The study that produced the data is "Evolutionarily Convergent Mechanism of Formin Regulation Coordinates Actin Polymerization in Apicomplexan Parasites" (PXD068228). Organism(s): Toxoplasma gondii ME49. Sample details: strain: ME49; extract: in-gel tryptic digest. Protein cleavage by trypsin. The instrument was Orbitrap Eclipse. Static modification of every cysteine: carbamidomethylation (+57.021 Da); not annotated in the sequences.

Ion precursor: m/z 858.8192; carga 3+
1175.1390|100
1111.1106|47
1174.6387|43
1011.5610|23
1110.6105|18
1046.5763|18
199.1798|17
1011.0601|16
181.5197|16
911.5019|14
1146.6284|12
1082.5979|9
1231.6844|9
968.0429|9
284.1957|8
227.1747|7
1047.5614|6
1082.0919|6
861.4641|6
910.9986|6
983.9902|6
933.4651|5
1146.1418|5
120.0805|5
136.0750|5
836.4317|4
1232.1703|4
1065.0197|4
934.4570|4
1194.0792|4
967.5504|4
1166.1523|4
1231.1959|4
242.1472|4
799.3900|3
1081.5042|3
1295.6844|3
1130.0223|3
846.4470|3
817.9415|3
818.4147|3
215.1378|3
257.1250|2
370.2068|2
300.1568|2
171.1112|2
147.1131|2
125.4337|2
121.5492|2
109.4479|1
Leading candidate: ILGAGAASIVIQAVQETVPQEPARR
Confidence: highly likely, 90%
Mods: none
Mass error: +2.7 ppm
Intensity explained: 71%
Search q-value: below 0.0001
Organism: Toxoplasma gondii
Precursor neutral mass: 2573.436 Da
Fragment assignments:
y15++ 861.4641
y16++ +V 910.9986
y17++ +I 967.5504
y18++ +S 1011.0601
y19++ +A 1046.5763
y20++ +A 1082.0919
y21++ +G 1110.6105
y22++ +A 1146.1418
y23++ +G 1174.6387
y24++ +L 1231.1959
b2 +IL 227.1747
b3 +G 284.1957
y7-NH3 836.4317
a2 199.1798
int. LGA 242.1472
int. GAGA 257.1250
y18++ isotope 1011.5610
y20++ isotope 1082.5979
y21++ isotope 1111.1106
y23++ isotope 1175.1390